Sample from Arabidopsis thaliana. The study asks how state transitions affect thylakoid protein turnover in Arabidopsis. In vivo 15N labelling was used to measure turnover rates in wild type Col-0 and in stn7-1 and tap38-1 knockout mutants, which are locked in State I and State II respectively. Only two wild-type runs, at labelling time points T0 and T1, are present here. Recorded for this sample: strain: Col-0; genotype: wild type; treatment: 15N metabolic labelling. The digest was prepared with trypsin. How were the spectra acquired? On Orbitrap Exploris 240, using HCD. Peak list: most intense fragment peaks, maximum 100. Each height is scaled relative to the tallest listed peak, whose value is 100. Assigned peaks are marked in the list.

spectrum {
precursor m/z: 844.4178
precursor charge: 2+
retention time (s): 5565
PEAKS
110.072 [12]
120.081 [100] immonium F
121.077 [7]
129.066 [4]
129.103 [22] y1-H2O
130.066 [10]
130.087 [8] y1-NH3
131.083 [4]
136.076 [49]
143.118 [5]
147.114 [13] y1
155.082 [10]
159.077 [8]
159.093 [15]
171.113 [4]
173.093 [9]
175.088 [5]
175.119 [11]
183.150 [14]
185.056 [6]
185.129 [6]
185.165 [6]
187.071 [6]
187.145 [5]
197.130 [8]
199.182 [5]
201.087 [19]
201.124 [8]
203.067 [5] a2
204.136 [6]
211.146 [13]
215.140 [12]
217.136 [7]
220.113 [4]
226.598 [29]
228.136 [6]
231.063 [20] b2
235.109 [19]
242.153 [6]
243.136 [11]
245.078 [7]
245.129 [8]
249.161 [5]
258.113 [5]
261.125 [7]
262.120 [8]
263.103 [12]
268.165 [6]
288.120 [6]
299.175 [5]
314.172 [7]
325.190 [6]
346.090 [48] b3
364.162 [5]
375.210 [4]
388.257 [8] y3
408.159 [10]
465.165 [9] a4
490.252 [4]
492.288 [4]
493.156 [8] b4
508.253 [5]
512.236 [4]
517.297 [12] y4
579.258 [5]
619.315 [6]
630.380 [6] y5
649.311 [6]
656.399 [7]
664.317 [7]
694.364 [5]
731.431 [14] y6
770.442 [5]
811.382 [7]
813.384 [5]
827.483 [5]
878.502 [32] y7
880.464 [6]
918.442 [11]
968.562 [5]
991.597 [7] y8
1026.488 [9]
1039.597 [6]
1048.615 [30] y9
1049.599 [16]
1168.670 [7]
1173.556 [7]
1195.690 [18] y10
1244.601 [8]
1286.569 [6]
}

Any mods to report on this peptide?
Modifications to report: none.

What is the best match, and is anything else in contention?
DDDFFGIFTIEQIK
Assignment confidence: 99%
Alternative assignments: none in contention

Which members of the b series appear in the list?
b2, b3 and b4.

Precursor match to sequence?
Referenced to the computed m/z of 844.4143, the error is +4.1 ppm.

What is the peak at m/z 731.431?
m/z 731.431 corresponds to y6, i.e. the last 6 residues (TIEQIK), charge 1+.

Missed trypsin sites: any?
No missed cleavages.